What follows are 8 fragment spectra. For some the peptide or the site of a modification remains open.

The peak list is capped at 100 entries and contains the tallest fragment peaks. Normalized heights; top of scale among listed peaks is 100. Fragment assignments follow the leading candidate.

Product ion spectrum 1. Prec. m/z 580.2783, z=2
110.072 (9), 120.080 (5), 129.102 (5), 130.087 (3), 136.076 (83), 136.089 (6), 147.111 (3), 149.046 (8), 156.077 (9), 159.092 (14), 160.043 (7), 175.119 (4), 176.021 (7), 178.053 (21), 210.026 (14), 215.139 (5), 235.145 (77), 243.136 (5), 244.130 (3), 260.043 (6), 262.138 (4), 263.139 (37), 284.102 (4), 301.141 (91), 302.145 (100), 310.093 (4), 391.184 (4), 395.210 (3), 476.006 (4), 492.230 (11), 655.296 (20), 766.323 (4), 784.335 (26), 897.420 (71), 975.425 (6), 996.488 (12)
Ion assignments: {"147.111": "y1+", "262.138": "y2+", "391.184": "y3+", "492.230": "y4+", "655.296": "y5+", "784.335": "y6+", "897.420": "y7+", "996.488": "y8+", "263.139": "b2+", "129.102": "y1-H2O+", "130.087": "y1-NH3+", "244.130": "y2-H2O+", "766.323": "y6-H2O+", "235.145": "a2+", "215.139": "int IE-CO", "243.136": "int IE", "136.076": "imm Y"}
Matches: {"YVIEYTEDK": "99%"}
PTMs: none | Calculated mass: 1158.5445 Da | Precursor error: -2.1 ppm | Bonds covered: 8 of 8

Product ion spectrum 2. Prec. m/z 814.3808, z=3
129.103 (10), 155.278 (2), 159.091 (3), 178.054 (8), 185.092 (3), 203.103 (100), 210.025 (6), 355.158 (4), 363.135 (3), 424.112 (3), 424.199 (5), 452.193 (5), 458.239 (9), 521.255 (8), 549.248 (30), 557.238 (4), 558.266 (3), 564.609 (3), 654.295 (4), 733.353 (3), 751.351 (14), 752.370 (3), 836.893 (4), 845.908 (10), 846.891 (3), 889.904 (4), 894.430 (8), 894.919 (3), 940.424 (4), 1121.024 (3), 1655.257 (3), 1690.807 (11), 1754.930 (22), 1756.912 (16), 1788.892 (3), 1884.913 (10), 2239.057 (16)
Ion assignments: {"203.103": "y2+", "363.135": "y3+", "557.238": "y5+", "654.295": "y6+", "751.351": "y7+", "1690.807": "b17+", "845.908": "b17++", "894.430": "b18++", "1884.913": "b19+", "2239.057": "b22+", "185.092": "y2-H2O+", "355.158": "b3-H2O+", "836.893": "b17-H2O++", "549.248": "int PPPPC[Carbamidomethyl]"}
Matches: {"EDKPPLAPSGGTEGPEQPPPPC[Carbamidomethyl]PS": "60%"}

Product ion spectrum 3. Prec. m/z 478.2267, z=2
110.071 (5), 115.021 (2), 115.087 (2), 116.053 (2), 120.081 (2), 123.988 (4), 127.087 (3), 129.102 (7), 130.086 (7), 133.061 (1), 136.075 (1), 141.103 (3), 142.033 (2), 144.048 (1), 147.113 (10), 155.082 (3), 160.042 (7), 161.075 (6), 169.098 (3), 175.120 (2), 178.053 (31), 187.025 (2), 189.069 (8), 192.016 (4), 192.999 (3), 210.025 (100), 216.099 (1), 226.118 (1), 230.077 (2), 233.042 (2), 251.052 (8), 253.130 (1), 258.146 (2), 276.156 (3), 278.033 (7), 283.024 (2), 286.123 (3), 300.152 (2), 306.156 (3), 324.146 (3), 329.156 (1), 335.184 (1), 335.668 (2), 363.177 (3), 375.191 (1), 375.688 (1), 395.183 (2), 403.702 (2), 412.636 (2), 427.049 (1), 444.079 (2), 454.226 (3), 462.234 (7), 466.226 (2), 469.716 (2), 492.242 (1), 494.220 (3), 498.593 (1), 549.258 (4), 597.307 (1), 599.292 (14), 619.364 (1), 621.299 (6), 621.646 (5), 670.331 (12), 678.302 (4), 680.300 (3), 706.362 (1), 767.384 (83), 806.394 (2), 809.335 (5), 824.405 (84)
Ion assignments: {"147.113": "y1+", "276.156": "y2+", "462.234": "y3+", "599.292": "y4+", "300.152": "y4++", "670.331": "y5+", "335.668": "y5++", "767.384": "y6+", "824.405": "y7+", "189.069": "b2+", "286.123": "b3+", "494.220": "b5+", "680.300": "b6+", "809.335": "b7+", "129.102": "y1-H2O+", "130.086": "y1-NH3+", "258.146": "y2-H2O+", "375.191": "y6-H2O++", "375.688": "y6-NH3++", "806.394": "y7-H2O+", "403.702": "y7-H2O++", "161.075": "a2+", "466.226": "a5+", "469.716": "precursor-NH3++", "127.087": "int GP-CO", "141.103": "int PA-CO", "155.082": "int GP", "169.098": "int PA", "226.118": "int GPA", "306.156": "int PAH", "324.146": "int HW", "363.177": "int GPAH", "395.183": "int AHW", "110.071": "imm H"}
Matches: {"MGPAHWEK": "99%"}
PTMs: none | Calculated mass: 954.4382 Da | Precursor error: +0.7 ppm | Bonds covered: 7 of 7

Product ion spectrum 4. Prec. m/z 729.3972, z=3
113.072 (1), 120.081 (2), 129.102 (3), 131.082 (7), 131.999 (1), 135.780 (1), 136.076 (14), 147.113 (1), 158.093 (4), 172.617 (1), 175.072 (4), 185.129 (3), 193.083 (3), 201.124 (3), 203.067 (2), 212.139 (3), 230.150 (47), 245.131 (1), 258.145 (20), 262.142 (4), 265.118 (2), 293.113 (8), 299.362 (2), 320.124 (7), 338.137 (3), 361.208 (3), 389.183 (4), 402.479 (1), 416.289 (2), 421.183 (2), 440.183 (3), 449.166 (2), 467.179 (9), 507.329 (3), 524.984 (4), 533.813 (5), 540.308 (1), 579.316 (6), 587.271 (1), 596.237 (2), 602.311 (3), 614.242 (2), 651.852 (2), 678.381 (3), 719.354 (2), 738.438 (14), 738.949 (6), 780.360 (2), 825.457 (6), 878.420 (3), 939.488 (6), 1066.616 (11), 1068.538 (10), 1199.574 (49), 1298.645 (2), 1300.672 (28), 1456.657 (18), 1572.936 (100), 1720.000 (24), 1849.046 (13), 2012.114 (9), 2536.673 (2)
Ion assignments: {"147.113": "y1+", "416.289": "y4+", "1066.616": "y10+", "533.813": "y10++", "738.438": "y14++", "1572.936": "y15+", "1720.000": "y16+", "1849.046": "y17+", "2012.114": "y18+", "175.072": "b2+", "338.137": "b3+", "467.179": "b4+", "614.242": "b5+", "129.102": "y1-H2O+", "320.124": "b3-H2O+", "449.166": "b4-H2O+", "596.237": "b5-H2O+", "185.129": "int AL", "245.131": "int FP", "265.118": "int YE-CO", "293.113": "int YE", "440.183": "int YEF", "507.329": "int PPALK", "120.081": "imm F", "136.076": "imm Y"}
Matches: {"SSYEFPPALKPPEDLVVLGK": "90%"}
PTMs: none | Calculated mass: 2185.1671 Da | Precursor error: +1.2 ppm | Bonds covered: 8 of 19

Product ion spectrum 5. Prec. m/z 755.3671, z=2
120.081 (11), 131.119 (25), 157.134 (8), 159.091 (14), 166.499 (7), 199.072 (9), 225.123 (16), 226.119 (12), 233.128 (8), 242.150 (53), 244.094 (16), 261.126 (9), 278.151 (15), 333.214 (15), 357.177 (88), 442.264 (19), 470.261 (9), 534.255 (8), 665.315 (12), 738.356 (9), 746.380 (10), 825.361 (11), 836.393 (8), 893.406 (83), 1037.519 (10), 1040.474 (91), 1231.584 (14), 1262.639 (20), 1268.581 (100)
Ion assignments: {"333.214": "y3+", "893.406": "y8+", "1040.474": "y9+", "1268.581": "y11+", "242.150": "b2+", "357.177": "b3+", "470.261": "b4+", "225.123": "b2-NH3+", "442.264": "a4+", "244.094": "int QD", "120.081": "imm F"}
Matches: {"LQDIFGEDC[Carbamidomethyl]VSVK": "99%"}
PTMs: carbamidomethylation on C9 | Calculated mass: 1508.7181 Da | Precursor error: +1.0 ppm | Bonds covered: 5 of 12

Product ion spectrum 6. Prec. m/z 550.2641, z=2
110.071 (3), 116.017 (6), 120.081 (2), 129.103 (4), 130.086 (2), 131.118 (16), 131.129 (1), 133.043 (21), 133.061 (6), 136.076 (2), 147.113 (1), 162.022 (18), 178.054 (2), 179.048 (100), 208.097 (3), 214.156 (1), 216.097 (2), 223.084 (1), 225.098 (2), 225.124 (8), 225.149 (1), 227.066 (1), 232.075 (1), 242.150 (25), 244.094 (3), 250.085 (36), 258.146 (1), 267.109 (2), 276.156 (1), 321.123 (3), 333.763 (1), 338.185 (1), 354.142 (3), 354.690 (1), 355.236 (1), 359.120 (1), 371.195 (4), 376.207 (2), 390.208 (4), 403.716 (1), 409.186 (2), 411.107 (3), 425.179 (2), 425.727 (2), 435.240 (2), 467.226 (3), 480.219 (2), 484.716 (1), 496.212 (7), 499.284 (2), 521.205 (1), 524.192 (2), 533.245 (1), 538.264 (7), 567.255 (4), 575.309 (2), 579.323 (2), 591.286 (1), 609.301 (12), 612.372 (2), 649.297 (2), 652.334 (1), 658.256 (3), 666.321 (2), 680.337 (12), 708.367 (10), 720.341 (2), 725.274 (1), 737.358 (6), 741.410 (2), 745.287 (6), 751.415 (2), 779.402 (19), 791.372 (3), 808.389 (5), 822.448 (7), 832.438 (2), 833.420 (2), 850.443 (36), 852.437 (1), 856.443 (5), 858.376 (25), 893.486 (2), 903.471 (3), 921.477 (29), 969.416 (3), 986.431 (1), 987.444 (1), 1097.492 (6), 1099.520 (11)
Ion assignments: {"179.048": "y1+", "250.085": "y2+", "321.123": "y3+", "521.205": "y5+", "658.256": "y6+", "745.287": "y7+", "858.376": "y8+", "986.431": "y9+", "242.150": "b2+", "355.236": "b3+", "579.323": "b5+", "708.367": "b6+", "354.690": "b6++", "779.402": "b7+", "390.208": "b7++", "850.443": "b8+", "425.727": "b8++", "921.477": "b9+", "232.075": "y2-H2O+", "969.416": "y9-NH3+", "484.716": "y9-H2O++", "225.124": "b2-NH3+", "832.438": "b8-H2O+", "833.420": "b8-NH3+", "903.471": "b9-H2O+", "214.156": "a2+", "822.448": "a8+", "893.486": "a9+", "1099.520": "precursor+", "225.098": "int SH", "267.109": "int HE", "354.142": "int SHE", "409.186": "int HEAA", "425.179": "int SHEA", "467.226": "int ISHE", "110.071": "imm H", "133.043": "imm C(cam)"}
Matches: {"LQISHEAAAC[Carbamidomethyl]": "99%"}
PTMs: carbamidomethylation on C10 | Calculated mass: 1098.5128 Da | Precursor error: +0.8 ppm | Bonds covered: 9 of 9

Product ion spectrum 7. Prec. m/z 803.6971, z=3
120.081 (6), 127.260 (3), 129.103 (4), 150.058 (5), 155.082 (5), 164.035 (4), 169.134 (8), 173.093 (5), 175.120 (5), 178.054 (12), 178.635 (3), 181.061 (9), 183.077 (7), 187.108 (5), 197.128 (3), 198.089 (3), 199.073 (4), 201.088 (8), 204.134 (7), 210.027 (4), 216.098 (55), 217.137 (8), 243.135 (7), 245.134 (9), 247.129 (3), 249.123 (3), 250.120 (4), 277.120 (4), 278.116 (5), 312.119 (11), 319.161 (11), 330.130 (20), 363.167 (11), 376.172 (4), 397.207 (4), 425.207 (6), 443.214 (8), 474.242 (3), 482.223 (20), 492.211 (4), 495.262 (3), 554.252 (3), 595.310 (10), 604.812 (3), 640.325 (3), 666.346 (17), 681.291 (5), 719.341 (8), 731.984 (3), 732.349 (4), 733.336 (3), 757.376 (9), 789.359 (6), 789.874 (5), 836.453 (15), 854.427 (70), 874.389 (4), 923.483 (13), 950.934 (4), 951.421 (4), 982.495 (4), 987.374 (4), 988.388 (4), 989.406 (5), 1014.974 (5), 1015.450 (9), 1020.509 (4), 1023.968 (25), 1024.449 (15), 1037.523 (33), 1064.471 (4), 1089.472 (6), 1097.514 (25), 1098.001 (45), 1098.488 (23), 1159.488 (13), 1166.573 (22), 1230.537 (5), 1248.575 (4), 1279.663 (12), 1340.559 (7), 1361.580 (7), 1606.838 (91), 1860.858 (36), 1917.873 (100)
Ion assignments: {"175.120": "y1+", "474.242": "y5+", "757.376": "y7+", "854.427": "y8+", "982.495": "y9+", "1248.575": "y11+", "732.349": "y13++", "789.359": "y14++", "1860.858": "y16+", "1917.873": "y17+", "1023.968": "y18++", "1097.514": "y19++", "216.098": "b2+", "363.167": "b3+", "492.211": "b4+", "950.934": "y17-NH3++", "1014.974": "y18-H2O++", "1015.450": "y18-NH3++", "198.089": "b2-H2O+", "199.073": "b2-NH3+", "120.081": "imm F"}
Matches: {"SQFEGPWNSQHEQPPWGGGQR": "99%"}
PTMs: none | Calculated mass: 2408.0683 Da | Precursor error: +0.5 ppm | Bonds covered: 12 of 20

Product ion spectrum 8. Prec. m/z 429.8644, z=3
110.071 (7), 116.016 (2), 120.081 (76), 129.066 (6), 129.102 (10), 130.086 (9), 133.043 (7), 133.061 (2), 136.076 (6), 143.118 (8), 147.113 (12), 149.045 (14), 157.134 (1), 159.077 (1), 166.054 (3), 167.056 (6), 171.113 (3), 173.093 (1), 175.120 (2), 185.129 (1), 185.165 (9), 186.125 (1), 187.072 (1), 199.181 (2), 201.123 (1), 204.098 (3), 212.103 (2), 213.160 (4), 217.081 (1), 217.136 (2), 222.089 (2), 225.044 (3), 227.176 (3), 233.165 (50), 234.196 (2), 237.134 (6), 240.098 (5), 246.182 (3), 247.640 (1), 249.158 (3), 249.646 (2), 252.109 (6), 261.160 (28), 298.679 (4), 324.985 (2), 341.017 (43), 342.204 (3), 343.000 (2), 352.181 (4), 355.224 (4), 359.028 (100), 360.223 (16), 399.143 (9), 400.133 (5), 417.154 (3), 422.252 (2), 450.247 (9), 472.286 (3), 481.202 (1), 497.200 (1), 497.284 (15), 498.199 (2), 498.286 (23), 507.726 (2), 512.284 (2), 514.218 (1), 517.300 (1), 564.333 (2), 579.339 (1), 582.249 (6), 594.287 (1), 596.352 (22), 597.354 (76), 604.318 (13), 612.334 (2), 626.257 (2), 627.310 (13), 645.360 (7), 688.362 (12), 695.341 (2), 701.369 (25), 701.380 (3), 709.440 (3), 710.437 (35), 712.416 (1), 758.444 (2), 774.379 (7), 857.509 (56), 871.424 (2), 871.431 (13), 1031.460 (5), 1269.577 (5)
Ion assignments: {"147.113": "y1+", "246.182": "y2+", "512.284": "y4+", "627.310": "y5+", "774.379": "y6+", "871.431": "y7+", "1031.460": "y8+", "417.154": "b3+", "129.102": "y1-H2O+", "130.086": "y1-NH3+", "247.640": "y4-H2O++", "507.726": "y8-NH3++", "240.098": "b2-NH3+", "399.143": "b3-H2O+", "400.133": "b3-NH3+", "110.071": "imm H", "120.081": "imm F", "133.043": "imm C(cam)"}
Matches: {"QQC[Carbamidomethyl]PFDEHVK": "99%"}
PTMs: carbamidomethylation on C3 | Calculated mass: 1286.5714 Da | Precursor error: -0.0 ppm | Bonds covered: 7 of 9

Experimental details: The biological source of the sample is Homo sapiens. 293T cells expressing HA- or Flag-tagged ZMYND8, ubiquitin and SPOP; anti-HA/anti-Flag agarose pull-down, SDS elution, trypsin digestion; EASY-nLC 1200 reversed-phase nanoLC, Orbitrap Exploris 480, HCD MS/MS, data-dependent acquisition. The digesting enzyme was trypsin. The peak lists were processed by MaxQuant, which moves fragments of known charge to their 1+ m/z.